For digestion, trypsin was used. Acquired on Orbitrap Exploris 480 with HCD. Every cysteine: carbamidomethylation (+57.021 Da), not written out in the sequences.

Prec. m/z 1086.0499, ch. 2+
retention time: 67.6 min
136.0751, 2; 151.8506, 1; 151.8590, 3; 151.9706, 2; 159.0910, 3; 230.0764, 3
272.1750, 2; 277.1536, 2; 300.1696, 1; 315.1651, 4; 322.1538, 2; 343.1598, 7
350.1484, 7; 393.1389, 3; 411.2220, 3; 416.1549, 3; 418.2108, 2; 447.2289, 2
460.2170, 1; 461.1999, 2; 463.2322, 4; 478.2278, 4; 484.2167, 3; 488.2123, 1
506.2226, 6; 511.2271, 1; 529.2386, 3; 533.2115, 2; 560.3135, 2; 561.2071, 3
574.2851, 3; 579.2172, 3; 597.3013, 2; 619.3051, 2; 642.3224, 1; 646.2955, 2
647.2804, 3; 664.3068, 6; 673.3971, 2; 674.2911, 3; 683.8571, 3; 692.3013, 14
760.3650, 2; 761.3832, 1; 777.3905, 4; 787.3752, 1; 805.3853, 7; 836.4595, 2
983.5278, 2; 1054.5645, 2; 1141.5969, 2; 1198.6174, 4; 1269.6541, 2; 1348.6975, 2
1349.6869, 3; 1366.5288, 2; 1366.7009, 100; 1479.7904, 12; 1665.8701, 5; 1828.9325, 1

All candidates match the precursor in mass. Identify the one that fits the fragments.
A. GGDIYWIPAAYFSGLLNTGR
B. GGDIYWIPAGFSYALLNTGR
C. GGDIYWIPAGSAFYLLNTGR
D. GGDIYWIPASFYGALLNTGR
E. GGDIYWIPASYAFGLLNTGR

C: GGDIYWIPAGSAFYLLNTGR.

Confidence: 0.99
Labelled peaks:
447.2289  y4
560.3135  y5
673.3971  y6
836.4595  y7
983.5278  y8
1054.5645  y9
1141.5969  y10
1198.6174  y11
1269.6541  y12
1366.7009  y13
683.8571  y13²⁺
1479.7904  y14
1665.8701  y15
1828.9325  y16
230.0764  b3
343.1598  b4
506.2226  b5
692.3013  b6
805.3853  b7
1348.6975  y13-H2O
1349.6869  y13-NH3
488.2123  b5-H2O
674.2911  b6-H2O
787.3752  b7-H2O
315.1651  a4
478.2278  a5
664.3068  a6
777.3905  a7
272.1750  int WI-CO
277.1536  int IY
300.1696  int WI
322.1538  int YW-CO
350.1484  int YW
463.2322  int IYW
136.0751  Imm-Y
159.0910  Imm-W